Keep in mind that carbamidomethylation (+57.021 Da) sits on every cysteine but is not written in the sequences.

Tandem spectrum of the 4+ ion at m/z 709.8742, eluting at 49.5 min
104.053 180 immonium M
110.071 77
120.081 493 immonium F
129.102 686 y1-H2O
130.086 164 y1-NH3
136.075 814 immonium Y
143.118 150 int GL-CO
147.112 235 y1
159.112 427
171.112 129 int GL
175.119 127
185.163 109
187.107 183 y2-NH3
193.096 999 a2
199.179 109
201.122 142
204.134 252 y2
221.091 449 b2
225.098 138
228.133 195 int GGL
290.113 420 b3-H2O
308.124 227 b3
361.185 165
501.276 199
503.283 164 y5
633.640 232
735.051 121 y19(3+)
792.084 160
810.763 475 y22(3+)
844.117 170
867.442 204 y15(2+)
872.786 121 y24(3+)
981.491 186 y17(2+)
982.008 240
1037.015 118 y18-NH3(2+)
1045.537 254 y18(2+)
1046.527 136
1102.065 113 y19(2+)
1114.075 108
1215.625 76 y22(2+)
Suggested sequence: GYSVGGLLQEVMKFAKERQPDEAVGK, probability 0.90
Modifications: none
Calculated mass: 2835.4589 Da
Source protein: A-kinase anchor protein 4 (AKAP4, Q5JQC9)
Protein positions: 815-840
Observed mass: 2835.468 Da
Residues whose order the peaks leave open: G1-Y2, G5-L7, E10-V11, M12-D21, E22-V24

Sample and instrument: The biological source of the sample is Homo sapiens. Sample details: material: ejaculated spermatozoa. For digestion, trypsin was used. The peptide ions were fragmented by HCD.